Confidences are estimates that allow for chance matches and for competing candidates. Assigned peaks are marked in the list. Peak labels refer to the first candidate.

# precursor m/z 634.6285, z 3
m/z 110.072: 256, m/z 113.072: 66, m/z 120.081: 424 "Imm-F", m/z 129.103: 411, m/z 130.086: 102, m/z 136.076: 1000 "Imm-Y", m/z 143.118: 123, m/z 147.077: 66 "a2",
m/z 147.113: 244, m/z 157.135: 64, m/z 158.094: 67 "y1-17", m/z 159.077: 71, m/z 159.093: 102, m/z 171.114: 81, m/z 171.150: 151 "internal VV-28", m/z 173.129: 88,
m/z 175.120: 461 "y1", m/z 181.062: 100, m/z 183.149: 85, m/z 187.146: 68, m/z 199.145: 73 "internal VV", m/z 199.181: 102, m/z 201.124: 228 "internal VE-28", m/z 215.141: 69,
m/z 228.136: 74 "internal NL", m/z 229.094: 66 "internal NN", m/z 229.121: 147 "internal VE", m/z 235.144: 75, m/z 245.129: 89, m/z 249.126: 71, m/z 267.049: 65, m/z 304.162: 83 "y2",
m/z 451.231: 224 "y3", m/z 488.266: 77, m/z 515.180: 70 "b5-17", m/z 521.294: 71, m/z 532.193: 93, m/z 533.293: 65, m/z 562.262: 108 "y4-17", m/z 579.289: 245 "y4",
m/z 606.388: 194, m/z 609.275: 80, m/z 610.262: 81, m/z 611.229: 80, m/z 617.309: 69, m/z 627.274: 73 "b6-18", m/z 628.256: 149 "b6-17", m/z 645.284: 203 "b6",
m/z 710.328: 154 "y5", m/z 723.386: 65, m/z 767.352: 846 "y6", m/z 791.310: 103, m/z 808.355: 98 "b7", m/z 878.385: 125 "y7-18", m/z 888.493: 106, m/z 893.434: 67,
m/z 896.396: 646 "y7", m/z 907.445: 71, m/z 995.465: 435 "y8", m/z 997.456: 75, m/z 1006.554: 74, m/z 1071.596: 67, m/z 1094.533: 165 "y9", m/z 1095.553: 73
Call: SSENNLYVVEGMQFER
Probability: 99%
Formula: C81H124N22O29S
Calculated mass: 1900.8625 Da
Mass error: +0.6 ppm
Matched intensity: 62%
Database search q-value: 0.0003

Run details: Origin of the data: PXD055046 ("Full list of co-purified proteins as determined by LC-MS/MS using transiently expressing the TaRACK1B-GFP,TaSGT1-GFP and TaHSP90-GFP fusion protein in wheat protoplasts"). The sample comes from Triticum aestivum. Experimental condition: material: protoplasts; genotype: transient expression of TaSGT1-GFP; treatment: bait TaSGT1-GFP; time: 16 h after transfection; extract: immunoprecipitation eluate. Proteins were cut into peptides with trypsin. MS/MS fragmentation: HCD.